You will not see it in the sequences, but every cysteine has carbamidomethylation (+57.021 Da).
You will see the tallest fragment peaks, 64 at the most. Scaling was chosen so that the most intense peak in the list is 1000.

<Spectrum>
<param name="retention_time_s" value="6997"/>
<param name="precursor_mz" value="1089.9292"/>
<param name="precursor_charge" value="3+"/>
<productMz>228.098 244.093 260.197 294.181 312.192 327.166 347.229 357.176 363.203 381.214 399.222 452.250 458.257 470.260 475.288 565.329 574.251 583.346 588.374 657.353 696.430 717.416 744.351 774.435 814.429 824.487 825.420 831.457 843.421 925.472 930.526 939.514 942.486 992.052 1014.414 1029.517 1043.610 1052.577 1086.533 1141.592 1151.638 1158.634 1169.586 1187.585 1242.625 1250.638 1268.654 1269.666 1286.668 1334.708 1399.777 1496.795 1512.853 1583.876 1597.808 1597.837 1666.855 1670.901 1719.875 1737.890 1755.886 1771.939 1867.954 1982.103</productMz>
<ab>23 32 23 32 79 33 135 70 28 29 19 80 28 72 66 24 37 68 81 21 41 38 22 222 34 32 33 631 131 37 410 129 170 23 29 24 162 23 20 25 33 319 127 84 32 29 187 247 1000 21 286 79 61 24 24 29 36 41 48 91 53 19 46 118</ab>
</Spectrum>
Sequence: KDNTN(+0.98)GLVVSGTVPLTSALLQDIVGGELQSLK
Assignment confidence: 0.80
Other candidates: KDN(+0.98)TNGLVVSGTVPLTSALLQDIVGGELQSLK [0.15]
Too few site-determining ions to place the modification firmly.
Protein: tyrosinase (SMACR_01459, A0A8S8ZTB1) | Taxon: Sordaria macrospora | Neutral mass: 3266.766 Da
Peak labels for the first candidate: 244.093 [internal QD]; 260.197 [y2]; 294.181 [internal PLT-H2O]; 312.192 [internal PLT]; 347.229 [y3]; 357.176 [internal LQD]; 399.222 [internal PLTS]; 458.257 [y4-NH3]; 470.260 [internal LLQD]; 475.288 [y4]; 574.251 [b5]; 583.346 [internal PLTSAL]; 588.374 [y5]; 717.416 [y6]; 744.351 [b7]; 774.435 [y7]; 814.429 [y8-NH3]; 825.420 [b8-H2O]; 831.457 [y8]; 843.421 [b8]; 925.472 [b9-NH3]; 930.526 [y9]; 942.486 [b9]; 1029.517 [b10]; 1043.610 [y10]; 1086.533 [b11]; 1141.592 [y11-NH3]; 1158.634 [y11]; 1169.586 [b12-H2O]; 1187.585 [b12]; 1268.654 [b13-H2O]; 1269.666 [y12-NH3]; 1286.668 [b13]; 1399.777 [y13]; 1496.795 [b15]; 1512.853 [y14]; 1583.876 [y15]; 1597.837 [b16]; 1666.855 [b17-H2O]; 1737.890 [b18-H2O]; 1755.886 [b18]; 1982.103 [b20]

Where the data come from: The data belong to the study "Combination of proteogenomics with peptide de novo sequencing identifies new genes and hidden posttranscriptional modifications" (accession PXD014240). The sample material stems from Sordaria macrospora. The digestion used trypsin.